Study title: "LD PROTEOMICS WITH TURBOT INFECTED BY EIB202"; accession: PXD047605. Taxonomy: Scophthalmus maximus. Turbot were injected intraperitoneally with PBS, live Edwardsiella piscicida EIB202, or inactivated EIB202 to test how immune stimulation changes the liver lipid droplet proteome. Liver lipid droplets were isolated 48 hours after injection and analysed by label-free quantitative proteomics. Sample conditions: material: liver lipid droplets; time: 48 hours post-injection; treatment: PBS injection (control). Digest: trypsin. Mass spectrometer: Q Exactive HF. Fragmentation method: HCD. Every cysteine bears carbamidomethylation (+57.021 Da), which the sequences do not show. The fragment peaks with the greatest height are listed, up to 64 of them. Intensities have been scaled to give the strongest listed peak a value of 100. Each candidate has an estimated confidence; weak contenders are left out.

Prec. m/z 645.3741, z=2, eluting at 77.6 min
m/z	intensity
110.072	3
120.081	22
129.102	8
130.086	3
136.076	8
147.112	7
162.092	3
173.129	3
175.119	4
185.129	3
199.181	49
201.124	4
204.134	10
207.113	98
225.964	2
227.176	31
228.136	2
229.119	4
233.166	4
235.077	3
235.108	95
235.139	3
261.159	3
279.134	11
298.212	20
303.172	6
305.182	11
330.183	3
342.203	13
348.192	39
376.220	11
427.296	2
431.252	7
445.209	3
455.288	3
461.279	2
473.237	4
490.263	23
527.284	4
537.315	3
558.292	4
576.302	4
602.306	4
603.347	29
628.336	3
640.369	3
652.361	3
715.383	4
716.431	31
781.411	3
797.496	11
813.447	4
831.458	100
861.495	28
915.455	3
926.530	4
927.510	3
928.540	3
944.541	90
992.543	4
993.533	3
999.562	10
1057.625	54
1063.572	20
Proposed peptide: IIAMPLMM[+15.9949]LIK
Estimated confidence: uncertain, 45%
Also possible: IIAMPLM[+15.9949]MLIK (uncertain, 45%)
The site of the modification is ambiguous.
Taxon: Scophthalmus maximus; Neutral mass: 1288.734 Da
Assignments under the best match:
m/z 147.112: y1
m/z 861.495: y7
m/z 431.252: y7++
m/z 992.543: y8
m/z 1063.572: y9
m/z 227.176: b2
m/z 298.212: b3
m/z 129.102: y1-H2O
m/z 130.086: y1-NH3
m/z 797.496: y7-CH4SO
m/z 928.540: y8-CH4SO
m/z 199.181: a2
Probably mixed in: SFLLDLLNATGK (2+, m/z 646.37): y2 204.134, b2 235.108, y3 305.182, b3 348.192, y4 376.220, b4 461.279, y5 490.263, b5 576.302, y6 603.347, y7 716.431, y8 831.458, y9 944.541, y10 1057.625